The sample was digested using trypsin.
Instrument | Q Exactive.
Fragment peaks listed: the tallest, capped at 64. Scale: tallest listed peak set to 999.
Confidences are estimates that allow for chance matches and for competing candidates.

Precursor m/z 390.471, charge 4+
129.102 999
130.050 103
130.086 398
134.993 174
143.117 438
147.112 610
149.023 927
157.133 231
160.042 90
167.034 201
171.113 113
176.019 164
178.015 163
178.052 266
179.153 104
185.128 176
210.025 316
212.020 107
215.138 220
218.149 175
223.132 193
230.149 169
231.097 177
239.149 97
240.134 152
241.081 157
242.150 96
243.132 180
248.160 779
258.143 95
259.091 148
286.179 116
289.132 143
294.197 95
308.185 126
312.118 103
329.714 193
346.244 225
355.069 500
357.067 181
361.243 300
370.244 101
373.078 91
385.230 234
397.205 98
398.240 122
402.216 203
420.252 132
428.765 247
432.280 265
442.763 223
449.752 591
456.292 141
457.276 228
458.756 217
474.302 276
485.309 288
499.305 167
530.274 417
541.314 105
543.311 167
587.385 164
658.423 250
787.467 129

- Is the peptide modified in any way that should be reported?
  Modified: yes (carbamidomethylation on C1).

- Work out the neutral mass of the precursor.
  1557.855 Da, from (m/z − 1.00728) × 4.

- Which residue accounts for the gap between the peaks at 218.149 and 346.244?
  They sit 128.095 apart, and that matches lysine (K) (residue mass 128.095).

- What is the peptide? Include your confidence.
  C[Carbamidomethyl]KLAGLEEALQKAK, 99%

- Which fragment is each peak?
  129.102 (y1-H2O); 130.086 (y1-NH3); 147.112 (y1); 218.149 (y2); 242.150 (int LAG); 289.132 (b2); 294.197 (y5++); 329.714 (y6++); 346.244 (y3); 370.244 (int LQK); 385.230 (y7-H2O++); 402.216 (b3); 449.752 (y8-H2O++); 456.292 (y4-H2O); 457.276 (y4-NH3); 458.756 (y8++); 474.302 (y4); 530.274 (b5); 587.385 (y5); 658.423 (y6); 787.467 (y7)